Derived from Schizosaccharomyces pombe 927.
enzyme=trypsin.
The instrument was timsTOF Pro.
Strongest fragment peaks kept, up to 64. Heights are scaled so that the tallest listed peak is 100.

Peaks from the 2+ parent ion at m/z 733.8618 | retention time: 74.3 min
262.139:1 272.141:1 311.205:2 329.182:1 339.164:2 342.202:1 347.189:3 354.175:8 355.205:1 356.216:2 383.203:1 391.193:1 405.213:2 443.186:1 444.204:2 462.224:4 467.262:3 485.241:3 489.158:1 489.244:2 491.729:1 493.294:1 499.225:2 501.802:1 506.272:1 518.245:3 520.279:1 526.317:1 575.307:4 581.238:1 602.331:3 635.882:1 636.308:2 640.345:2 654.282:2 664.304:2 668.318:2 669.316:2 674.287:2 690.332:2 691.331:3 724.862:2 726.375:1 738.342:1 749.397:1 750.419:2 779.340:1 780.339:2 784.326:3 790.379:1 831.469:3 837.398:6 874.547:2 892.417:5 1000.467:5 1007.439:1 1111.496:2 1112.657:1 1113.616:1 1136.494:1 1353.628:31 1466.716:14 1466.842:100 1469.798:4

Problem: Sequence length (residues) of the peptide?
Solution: A total of 13 residues.

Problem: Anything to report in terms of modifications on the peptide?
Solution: None to report.

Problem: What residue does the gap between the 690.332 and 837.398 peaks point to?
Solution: Gap 147.066: phenylalanine (F), residue mass 147.068.

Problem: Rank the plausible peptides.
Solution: LPGAQYFDIDEAK (prob. 0.99)

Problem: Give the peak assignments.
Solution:
* 1353.628 = y(12)
* 1466.716 = precursor
* 354.175 = PGAQ internal
* 837.398 = y(7)
* 892.417 = b(8)
* 1000.467 = y(8)
* 462.224 = y(4)
* 575.307 = y(5)
* 347.189 = y(3)
* 467.262 = b(5)
* 1111.496 = y(9)-NH3
* 444.204 = y(4)-H2O
* 724.862 = precursor-H2O++
* 690.332 = y(6)
* 668.318 = y(12)-H2O++
* 491.729 = y(8)-H2O++
* 329.182 = y(3)-H2O

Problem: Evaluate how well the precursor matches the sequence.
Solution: Calculated m/z 733.8617 implies an error of +0.1 ppm.

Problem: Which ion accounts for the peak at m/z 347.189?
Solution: m/z 347.189 is assigned as y(3), that is, the last 3 residues (EAK), charge 1+.